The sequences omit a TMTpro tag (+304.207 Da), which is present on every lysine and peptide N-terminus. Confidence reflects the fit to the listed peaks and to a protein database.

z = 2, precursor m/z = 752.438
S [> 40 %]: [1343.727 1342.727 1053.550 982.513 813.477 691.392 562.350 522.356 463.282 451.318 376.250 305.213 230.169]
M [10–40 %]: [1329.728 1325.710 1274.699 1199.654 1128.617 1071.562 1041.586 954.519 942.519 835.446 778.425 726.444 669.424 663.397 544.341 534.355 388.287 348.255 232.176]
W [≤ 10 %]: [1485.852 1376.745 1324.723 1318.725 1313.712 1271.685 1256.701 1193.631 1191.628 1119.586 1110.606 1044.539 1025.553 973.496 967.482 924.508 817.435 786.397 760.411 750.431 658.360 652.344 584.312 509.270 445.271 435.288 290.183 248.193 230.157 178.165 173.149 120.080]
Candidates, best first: {"ASVESGFAK": "secure"}
Modified residues: only the fixed ones
Intensity explained: 71%
Bond coverage: 8 of 8
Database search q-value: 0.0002
Measured neutral mass: 1502.861 Da
Peaks accounted for:
- y1, 451.32
- y2, 522.36
- y3, 669.42
- y4, 726.44
- y5, 813.48
- y6, 942.52
- y7, 1041.59
- y8, 1128.62
- b1, 376.25
- b2, 463.28
- b3, 562.35
- b4, 691.39
- b5, 778.43
- b6, 835.45
- b7, 982.51
- b8, 1053.55
- y6-H2O, 924.51
- y8-H2O, 1110.61
- b2-H2O, 445.27
- b3-H2O, 544.34
- b5-H2O, 760.41
- b6-H2O, 817.44
- a1, 348.26
- a2, 435.29
- a3, 534.36
- a4, 663.40
- a5, 750.43
- a7, 954.52
- a8, 1025.55
- immonium F, 120.08
- tag ion, 305.21

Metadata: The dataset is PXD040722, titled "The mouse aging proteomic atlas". The analysed material came from Mus musculus. Sample conditions: strain: C57BL/6J; genotype: wild type; mixed in run: ages 6, 15, 24 and 30 months. The peptides result from digestion with trypsin. Acquisition was done on Orbitrap Fusion Lumos.